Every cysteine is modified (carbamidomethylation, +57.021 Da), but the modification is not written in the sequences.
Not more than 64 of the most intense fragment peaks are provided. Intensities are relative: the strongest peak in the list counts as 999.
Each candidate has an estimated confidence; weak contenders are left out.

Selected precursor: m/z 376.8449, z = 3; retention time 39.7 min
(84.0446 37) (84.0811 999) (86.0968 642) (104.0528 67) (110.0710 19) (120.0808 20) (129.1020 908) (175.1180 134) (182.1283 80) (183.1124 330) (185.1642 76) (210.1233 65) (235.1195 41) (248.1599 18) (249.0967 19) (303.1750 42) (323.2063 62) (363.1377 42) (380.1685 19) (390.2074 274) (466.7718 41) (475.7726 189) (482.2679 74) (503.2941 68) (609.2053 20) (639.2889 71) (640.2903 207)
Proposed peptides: {"QHNMDLSQR": "99%"}
Elemental formula: C44H73N17O16S | Theoretical neutral mass: 1127.5142 Da | Matched intensity: 30% | From protein: OmpA/MotB domain-containing protein (yiaD, Q88PS5) | Protein positions: 161-169
Annotation:
- 86.0968: immonium L/I
- 390.2074: y3
- 175.1180: y1
- 503.2941: y4
- 104.0528: immonium M
- 363.1377: b3-NH3
- 303.1750: y2
- 84.0446: immonium Q-NH3
- 609.2053: b5-NH3
- 110.0710: immonium H
- 380.1685: b3
- 249.0967: b2-NH3

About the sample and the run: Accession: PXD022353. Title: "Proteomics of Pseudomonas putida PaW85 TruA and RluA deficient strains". Biological source: Pseudomonas putida KT2440. Sample details: strain: PaW85 (KT2440 isogenic); material: whole cells; genotype: rluA deletion; medium: M9 glucose + casamino acids; time: mid-log phase. Digestion of the proteins employed trypsin. These spectra were measured on LTQ Orbitrap XL.